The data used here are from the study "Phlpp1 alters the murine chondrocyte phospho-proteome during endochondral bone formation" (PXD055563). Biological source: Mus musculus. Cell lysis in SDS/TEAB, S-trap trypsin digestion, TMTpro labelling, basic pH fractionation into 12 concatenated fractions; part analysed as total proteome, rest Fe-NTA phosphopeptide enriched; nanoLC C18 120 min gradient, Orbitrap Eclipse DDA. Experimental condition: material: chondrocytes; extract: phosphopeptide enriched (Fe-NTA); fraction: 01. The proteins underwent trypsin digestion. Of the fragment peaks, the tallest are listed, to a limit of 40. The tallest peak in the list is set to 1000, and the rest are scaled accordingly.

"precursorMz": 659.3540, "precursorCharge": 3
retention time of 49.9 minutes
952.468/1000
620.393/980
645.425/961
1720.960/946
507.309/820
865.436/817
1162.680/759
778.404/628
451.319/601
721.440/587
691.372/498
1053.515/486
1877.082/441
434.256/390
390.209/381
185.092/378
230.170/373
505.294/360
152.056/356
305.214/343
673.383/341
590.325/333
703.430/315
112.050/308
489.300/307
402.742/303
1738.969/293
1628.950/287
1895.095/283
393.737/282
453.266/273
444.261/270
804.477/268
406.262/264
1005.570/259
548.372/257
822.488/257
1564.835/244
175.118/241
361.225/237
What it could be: {"(tmtpro)-TTITTTTSSSTTVGSAR": 0.99}
Theoretical neutral mass: 1975.0394 Da
Error: +0.4 ppm
Matched intensity: 48%
Backbone bonds with an ion: 13 of 16
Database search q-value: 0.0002
Organism: Mus musculus
Order not fixed by the main ion series: T12-V13, G14-A16
Annotation: 952.47 = y10, 620.39 = b3, 507.31 = b2, 865.44 = y9, 778.40 = y8, 721.44 = b4, 691.37 = y7, 1053.52 = y11, 390.21 = y4, 305.21 = tag ion, 590.33 = y6, 703.43 = b4-18, 489.30 = b2-18, 804.48 = b5-18, 406.26 = b1, 822.49 = b5, 175.12 = y1